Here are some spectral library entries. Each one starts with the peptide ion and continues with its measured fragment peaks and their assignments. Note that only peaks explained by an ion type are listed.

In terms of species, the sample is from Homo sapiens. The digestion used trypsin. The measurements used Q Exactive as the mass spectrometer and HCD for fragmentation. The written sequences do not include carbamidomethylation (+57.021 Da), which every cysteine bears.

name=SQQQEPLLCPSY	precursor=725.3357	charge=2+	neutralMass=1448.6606
mass | Rel. Int. [%] | ion
101.071 | 9 | imm. Q
102.055 | 4 | imm. E
133.043 | 17 | imm. C(cam)
136.075 | 12 | imm. Y
182.081 | 8 | y1
199.070 | 3 | b2-17
216.097 | 17 | b2
269.112 | 26 | y2
324.227 | 8 | internal-PLL
327.127 | 3 | b3-17
344.155 | 10 | b3
345.121 | 14 | internal-CPS
348.154 | 5 | y3-18
366.165 | 100 | y3
368.156 | 7 | internal-QQE-18
371.173 | 4 | internal-LCP
386.165 | 10 | internal-QQE
455.185 | 5 | b4-17
472.214 | 10 | b4
484.259 | 21 | internal-PLLC
508.185 | 10 | y4-18
526.195 | 47 | y4
583.245 | 6 | b5-18
584.231 | 6 | b5-17
601.256 | 21 | b5
794.367 | 4 | b7-17
811.392 | 8 | b7
849.414 | 19 | y7
907.452 | 5 | b8-17
924.473 | 12 | b8
1067.480 | 3 | b9-17
1084.507 | 8 | b9
END
Match confidence: 99%